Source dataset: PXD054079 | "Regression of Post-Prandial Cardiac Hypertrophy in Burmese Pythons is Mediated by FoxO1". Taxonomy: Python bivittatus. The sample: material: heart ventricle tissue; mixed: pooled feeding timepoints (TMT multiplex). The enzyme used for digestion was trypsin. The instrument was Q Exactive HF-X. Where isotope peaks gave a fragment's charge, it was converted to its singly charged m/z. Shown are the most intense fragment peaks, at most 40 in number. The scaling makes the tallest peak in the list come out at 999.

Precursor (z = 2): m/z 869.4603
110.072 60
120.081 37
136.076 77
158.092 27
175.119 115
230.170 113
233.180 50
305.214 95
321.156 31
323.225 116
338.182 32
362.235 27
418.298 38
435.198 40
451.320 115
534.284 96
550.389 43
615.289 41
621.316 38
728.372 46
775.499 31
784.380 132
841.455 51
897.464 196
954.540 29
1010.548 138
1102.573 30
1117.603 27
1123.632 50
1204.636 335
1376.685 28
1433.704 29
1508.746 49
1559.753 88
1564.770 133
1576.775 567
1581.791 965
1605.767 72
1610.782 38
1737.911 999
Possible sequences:
1. (+304.21)-GGDSYIILYNYR (0.99)
PTMs: a TMTpro tag on the N-terminus
Chemical formula: C74[13C]7H121N17[15N]2O23
Theoretical neutral mass: 1736.9058 Da
Bond coverage: 9 of 11
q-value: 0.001
Precursor neutral mass: 1736.906 Da
Peptide ends: one end was not made by the enzyme
Ion assignments: 136.076 imm Y, 158.092 y1-17, 175.119 y1, 305.214 cleaved tag, 321.156 y2-17, 338.182 y2, 362.235 b1, 435.198 y3-17, 534.284 b3, 615.289 y4, 621.316 b4, 728.372 y5, 784.380 b5, 841.455 y6, 897.464 b6, 954.540 y7, 1010.548 b7, 1117.603 y8, 1123.632 b8, 1204.636 y9, 1376.685 y11, 1737.911 precursor